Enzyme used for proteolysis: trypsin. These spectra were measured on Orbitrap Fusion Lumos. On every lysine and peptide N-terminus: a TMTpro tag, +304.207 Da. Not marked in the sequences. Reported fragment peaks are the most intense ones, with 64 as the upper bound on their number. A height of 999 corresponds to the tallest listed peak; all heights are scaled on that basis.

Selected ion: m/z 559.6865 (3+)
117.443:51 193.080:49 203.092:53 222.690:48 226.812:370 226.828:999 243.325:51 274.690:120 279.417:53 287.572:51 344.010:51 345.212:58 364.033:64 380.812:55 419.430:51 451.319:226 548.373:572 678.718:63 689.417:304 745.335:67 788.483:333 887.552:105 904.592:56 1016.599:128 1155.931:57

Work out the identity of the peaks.
451.319 → y1
548.373 → y2
274.690 → y2²⁺
689.417 → b4
788.483 → b5
887.552 → b6
1016.599 → b7

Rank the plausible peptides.
VIN(deam)GVVELPK
Reliability: 0.95

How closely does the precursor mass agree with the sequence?
We calculate m/z 559.6863, so the error is +0.4 ppm.